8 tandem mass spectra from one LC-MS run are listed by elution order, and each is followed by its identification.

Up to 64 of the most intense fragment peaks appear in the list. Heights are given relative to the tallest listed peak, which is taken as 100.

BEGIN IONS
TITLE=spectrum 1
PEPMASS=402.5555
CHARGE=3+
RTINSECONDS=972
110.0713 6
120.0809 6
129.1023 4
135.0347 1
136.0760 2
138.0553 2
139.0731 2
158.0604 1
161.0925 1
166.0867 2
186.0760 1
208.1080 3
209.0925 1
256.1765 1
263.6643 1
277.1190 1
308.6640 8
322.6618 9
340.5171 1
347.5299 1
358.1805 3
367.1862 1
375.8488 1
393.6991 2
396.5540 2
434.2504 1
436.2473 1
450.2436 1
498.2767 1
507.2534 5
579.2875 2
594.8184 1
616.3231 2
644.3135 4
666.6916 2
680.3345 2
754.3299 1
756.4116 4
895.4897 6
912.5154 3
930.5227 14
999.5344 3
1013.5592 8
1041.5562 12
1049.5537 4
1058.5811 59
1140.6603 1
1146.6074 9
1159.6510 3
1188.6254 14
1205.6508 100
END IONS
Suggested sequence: RVNRTERQF (0.90)
Peak assignments: 120.0809 [b2-NH3 2+], 166.0867 [y1], 256.1765 [b2], 263.6643 [b4 2+], 277.1190 [y2-NH3], 396.5540 [precursor-H2O 3+], 450.2436 [y3], 579.2875 [y4], 680.3345 [y5], 756.4116 [b6], 895.4897 [b7-NH3], 912.5154 [b7], 1049.5537 [y8], 1205.6508 [precursor]

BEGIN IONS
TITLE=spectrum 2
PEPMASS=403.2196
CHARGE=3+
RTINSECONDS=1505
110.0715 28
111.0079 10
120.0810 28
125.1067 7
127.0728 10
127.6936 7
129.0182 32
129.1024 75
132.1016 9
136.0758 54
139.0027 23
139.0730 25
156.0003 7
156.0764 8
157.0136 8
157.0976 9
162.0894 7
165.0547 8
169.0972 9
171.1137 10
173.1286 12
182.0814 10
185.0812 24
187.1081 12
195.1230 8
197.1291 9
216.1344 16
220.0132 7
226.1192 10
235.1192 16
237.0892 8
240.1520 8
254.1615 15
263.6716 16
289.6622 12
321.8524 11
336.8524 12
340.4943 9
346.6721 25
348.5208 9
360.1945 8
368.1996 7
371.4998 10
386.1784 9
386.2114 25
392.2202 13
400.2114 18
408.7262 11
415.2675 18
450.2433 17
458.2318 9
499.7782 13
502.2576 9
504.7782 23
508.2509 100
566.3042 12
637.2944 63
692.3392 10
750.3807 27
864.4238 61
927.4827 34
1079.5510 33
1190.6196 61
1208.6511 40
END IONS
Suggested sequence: KSKNLEGREF (0.99)
Peak assignments: 120.0810 [imm F], 216.1344 [b2], 226.1192 [y3 2+], 508.2509 [y4], 637.2944 [y5], 750.3807 [y6], 864.4238 [y7], 1079.5510 [y9]

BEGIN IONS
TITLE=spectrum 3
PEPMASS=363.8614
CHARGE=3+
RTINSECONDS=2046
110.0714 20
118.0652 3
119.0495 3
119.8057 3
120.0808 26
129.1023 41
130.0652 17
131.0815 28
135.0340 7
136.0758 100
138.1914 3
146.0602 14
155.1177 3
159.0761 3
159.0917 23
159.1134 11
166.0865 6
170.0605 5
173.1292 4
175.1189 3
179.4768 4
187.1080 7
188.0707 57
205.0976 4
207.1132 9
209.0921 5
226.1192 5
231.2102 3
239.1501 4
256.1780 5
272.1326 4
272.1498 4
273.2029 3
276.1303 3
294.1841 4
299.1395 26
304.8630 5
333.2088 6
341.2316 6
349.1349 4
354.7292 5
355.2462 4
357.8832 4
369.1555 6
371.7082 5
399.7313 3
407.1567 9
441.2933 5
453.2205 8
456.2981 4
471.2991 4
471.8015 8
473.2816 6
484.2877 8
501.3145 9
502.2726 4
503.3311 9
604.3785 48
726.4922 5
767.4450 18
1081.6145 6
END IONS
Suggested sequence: RVVEKADSW (0.90)
Peak assignments: 120.0808 [b2-NH3 2+], 159.0917 [imm W], 205.0976 [y1], 239.1501 [b2-NH3], 256.1780 [b2], 333.2088 [b6-H2O 2+], 355.2462 [b3], 399.7313 [b7 2+], 407.1567 [y3], 484.2877 [b4]

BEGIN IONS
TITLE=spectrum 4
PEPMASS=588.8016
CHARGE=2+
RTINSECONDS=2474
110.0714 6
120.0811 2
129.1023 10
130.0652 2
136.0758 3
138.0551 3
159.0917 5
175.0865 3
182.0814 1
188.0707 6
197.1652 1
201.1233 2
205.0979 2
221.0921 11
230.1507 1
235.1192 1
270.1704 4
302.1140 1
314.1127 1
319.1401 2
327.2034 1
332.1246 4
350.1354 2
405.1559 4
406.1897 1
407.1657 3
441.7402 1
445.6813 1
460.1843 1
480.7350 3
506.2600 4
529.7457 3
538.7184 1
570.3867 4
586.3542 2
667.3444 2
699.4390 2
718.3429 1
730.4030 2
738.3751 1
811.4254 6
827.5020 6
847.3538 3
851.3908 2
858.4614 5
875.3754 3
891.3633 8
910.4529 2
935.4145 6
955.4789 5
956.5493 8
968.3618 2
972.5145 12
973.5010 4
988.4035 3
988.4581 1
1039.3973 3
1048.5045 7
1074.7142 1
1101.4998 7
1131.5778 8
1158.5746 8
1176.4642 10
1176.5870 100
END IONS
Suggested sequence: KINRSMQNW (0.90)
Peak assignments: 159.0917 [imm W], 205.0979 [y1], 302.1140 [y2-NH3], 319.1401 [y2], 730.4030 [b6], 858.4614 [b7], 935.4145 [y7], 955.4789 [b8-NH3], 1048.5045 [y8], 1176.5870 [precursor]

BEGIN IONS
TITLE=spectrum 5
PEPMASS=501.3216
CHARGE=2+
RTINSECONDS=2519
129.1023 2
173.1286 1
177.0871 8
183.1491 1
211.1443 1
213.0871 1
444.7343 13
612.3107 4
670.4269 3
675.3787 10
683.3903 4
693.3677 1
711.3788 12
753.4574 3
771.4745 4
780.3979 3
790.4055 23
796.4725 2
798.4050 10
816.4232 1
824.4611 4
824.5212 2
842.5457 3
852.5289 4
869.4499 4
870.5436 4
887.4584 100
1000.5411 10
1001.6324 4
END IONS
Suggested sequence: KTKALQTVI (0.90)
Peak assignments: 670.4269 [b6], 753.4574 [b7-H2O], 771.4745 [b7], 842.5457 [a8], 852.5289 [b8-H2O], 870.5436 [b8], 1001.6324 [precursor]
Looks chimeric with: IPDGRVSVSA [z=2] - 177.0871 [y2], 211.1443 [b2], 675.3787 [y7], 790.4055 [y8], 824.4611 [b8], 887.4584 [y9]

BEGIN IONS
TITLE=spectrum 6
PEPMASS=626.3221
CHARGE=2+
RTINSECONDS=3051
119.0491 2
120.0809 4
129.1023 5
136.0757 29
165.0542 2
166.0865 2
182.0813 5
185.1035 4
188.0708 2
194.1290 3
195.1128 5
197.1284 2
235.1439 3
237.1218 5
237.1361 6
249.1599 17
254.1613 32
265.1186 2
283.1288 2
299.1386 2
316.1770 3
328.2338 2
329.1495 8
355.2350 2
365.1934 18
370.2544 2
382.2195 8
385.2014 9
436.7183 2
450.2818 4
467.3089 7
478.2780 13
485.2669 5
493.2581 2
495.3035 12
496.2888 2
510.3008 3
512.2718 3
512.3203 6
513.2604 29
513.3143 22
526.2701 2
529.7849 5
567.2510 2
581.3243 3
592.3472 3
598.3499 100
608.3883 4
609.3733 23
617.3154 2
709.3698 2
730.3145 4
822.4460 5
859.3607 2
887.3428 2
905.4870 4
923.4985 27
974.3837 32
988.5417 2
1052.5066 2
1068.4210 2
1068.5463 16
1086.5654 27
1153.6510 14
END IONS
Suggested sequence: KAKHDELTYF (0.99)
Peak assignments: 120.0809 [imm F], 136.0757 [imm Y], 166.0865 [y1], 328.2338 [b3], 329.1495 [y2], 617.3154 [precursor-H2O 2+], 709.3698 [b6], 822.4460 [b7], 905.4870 [b8-H2O], 923.4985 [b8], 1052.5066 [y8], 1068.5463 [b9-H2O], 1086.5654 [b9]

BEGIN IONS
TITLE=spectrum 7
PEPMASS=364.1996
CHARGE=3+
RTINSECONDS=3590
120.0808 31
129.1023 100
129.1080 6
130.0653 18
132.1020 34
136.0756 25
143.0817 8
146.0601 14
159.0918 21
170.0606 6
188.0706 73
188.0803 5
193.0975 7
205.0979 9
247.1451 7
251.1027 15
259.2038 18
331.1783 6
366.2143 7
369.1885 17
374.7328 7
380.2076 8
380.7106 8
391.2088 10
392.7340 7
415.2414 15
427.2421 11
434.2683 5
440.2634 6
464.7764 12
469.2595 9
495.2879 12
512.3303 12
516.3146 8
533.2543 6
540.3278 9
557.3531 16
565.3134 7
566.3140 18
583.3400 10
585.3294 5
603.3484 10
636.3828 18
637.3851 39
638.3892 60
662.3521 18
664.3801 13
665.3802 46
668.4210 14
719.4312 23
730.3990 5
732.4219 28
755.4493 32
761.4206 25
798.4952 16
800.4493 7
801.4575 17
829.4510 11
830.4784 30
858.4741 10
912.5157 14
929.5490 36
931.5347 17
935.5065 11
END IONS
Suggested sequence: GVRNIKSMW (0.99)
Peak assignments: 129.1023 [a2], 159.0918 [imm W], 205.0979 [y1], 427.2421 [b4], 512.3303 [a5], 533.2543 [y4-H2O], 540.3278 [b5], 668.4210 [b6], 755.4493 [b7]

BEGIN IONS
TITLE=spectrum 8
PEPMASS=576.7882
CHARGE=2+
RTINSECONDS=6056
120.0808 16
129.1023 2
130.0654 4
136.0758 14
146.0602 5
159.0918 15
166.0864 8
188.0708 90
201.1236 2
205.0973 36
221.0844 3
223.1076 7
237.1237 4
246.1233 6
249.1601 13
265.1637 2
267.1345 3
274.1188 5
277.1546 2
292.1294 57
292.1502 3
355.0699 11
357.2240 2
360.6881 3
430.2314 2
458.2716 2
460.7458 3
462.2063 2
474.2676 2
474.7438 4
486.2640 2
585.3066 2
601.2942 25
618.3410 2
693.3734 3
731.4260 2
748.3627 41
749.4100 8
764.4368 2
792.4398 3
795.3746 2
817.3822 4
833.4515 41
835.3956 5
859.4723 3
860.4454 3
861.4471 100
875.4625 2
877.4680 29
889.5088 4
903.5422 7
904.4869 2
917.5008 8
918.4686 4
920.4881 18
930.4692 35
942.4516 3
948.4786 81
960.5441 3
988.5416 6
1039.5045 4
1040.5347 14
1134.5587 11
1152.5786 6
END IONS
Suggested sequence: LSREDFLSW (0.99)
Peak assignments: 120.0808 [imm F], 159.0918 [imm W], 201.1236 [b2], 205.0973 [y1], 274.1188 [y2-H2O], 292.1294 [y2], 357.2240 [b3], 458.2716 [a4], 474.7438 [b8 2+], 486.2640 [b4], 601.2942 [b5], 748.3627 [b6], 833.4515 [a7], 861.4471 [b7], 920.4881 [a8], 930.4692 [b8-H2O], 948.4786 [b8]
Looks chimeric with: IYQGRLWAF [z=2] - 166.0864 [y1], 237.1237 [y2], 277.1546 [b2], 749.4100 [y6], 877.4680 [y7], 917.5008 [b7], 988.5416 [b8], 1040.5347 [y8]

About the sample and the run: Taxon: Homo sapiens. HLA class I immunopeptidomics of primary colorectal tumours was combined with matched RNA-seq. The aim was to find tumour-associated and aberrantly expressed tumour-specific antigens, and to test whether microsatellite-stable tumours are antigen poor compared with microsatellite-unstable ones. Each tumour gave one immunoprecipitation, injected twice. Protease treatment was omitted before the peptides were measured. The instrument used was Orbitrap Ascend.